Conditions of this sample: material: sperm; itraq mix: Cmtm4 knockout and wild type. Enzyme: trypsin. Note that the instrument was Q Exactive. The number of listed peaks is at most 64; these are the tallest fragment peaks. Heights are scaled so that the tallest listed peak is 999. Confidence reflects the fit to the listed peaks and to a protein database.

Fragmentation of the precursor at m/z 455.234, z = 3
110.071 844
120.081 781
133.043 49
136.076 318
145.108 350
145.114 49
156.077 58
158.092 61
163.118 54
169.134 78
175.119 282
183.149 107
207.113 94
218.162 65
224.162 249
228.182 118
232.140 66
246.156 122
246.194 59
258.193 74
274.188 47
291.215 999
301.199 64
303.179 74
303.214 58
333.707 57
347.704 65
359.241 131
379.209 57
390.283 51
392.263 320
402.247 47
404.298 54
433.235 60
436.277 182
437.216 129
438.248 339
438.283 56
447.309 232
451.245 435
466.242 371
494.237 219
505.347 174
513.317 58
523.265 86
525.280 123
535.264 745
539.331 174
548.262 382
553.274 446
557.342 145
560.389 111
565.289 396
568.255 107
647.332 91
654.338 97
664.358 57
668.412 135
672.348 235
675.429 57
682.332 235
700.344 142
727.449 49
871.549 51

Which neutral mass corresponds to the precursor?
Take the m/z, subtract 1.00728, multiply what remains by 3, and you get 1362.680 Da.

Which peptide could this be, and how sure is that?
[iTRAQ4plex]-TGYSFVNC[Carbamidomethyl]K[iTRAQ4plex]
Certainty: almost certain
Alternatives: none

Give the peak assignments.
120.081 imm(F), 133.043 imm(C(cam)), 136.076 imm(Y), 145.108 tag ion, 218.162 a1+, 246.156 b1+, 274.188 y1-NH3+, 291.215 y1+, 303.179 b2+, 433.235 y2-H2O+, 438.248 a3+, 451.245 y2+, 466.242 b3+, 525.280 a4+, 535.264 b4-H2O+, 548.262 y3-NH3+, 553.274 b4+, 565.289 y3+, 647.332 y4-NH3+, 664.358 y4+, 672.348 a5+, 682.332 b5-H2O+, 700.344 b5+

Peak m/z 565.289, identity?
The m/z 565.289 peak is y3+, meaning the last 3 residues (NCK), charge 1+.

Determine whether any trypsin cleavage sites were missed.
None present.

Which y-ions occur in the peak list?
y1, y2, y3 and y4.